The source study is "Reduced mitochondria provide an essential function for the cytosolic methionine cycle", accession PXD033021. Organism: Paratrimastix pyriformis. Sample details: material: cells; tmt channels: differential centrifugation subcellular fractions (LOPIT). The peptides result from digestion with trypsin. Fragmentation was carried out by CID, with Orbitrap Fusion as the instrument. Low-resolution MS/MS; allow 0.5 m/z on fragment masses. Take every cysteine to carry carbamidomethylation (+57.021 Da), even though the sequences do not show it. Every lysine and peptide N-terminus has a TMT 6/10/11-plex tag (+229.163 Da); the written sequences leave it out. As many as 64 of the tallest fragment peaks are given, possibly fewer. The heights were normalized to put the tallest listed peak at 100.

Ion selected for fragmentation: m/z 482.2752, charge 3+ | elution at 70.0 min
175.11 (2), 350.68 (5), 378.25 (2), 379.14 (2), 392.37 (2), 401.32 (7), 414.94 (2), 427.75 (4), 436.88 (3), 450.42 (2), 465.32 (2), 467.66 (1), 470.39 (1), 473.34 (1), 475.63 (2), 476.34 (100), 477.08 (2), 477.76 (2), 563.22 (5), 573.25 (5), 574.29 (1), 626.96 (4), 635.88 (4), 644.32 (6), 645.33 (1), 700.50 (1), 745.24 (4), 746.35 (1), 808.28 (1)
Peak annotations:
350.68 → b4++
401.32 → b5++
427.75 → b6-H2O++
436.88 → b6++
465.32 → b7++
476.34 → prec-H2O+++
563.22 → b3
573.25 → y5
574.29 → y5 isotope
626.96 → b10-H2O++
635.88 → b10++
644.32 → y6
645.33 → y6 isotope
745.24 → y7
746.35 → y7 isotope
Plausible peptides:
* GIYHTAGLLDR - 99%
Modifications: only the fixed ones
Calculated monoisotopic mass: 1443.8037 Da
Explained intensity: 87%
Cleavages seen: 6 of 10
Protein match: 6-deoxyerythronolide-B synthase EryA1 (PAPYR_2110, A0ABQ8UUU9)
Neutral mass: 1443.804 Da